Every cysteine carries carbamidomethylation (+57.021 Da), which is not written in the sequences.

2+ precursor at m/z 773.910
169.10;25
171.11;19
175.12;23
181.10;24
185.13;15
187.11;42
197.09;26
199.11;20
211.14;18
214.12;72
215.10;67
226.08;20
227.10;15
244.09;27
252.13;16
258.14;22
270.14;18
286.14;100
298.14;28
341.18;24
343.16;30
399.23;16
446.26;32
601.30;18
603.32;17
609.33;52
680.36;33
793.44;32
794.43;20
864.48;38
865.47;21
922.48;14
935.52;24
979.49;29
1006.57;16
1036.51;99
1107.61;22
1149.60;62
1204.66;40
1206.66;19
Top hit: VNEPTAAALAYGLEK
Confidence in the match: 0.99
Could also be: nothing close
Mods: none | Molecular formula: C69H111N17O23 | Calculated mass: 1545.8039 Da | Bonds covered: 9 of 14 | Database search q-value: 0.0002 | Protein: Iron-sulfur cluster biogenesis chaperone, mitochondrial (MMYC01_204400, A0A175WA11) | Position in protein: 211-225 | Protein's organism: Madurella mycetomatis | Observed mass: 1545.805 Da
Assignments: [(197.09, "b2-NH3"), (214.12, "b2"), (252.13, "internal PTA-H2O"), (258.14, "y2-H2O"), (270.14, "internal PTA"), (341.18, "internal PTAA"), (343.16, "b3"), (446.26, "y4"), (609.33, "y5"), (680.36, "y6"), (793.44, "y7"), (864.48, "y8"), (935.52, "y9"), (1107.61, "y11"), (1204.66, "y12")]

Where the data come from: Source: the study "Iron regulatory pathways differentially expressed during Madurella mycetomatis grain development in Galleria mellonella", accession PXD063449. The specimen is from Madurella mycetomatis. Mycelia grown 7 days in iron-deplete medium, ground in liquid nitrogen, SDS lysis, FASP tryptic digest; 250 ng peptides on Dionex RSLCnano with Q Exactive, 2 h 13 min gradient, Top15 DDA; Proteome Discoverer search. The sample: strain: MM55; material: mycelia; treatment: iron limitation; time: 7 days; medium: iron-deplete yeast nitrogen base with glucose and glutamine, pH 6.5; extract: SDS lysate, FASP tryptic digest. Peptides were generated by digestion with trypsin. Peptides were fragmented with HCD and the spectra were recorded on Q Exactive.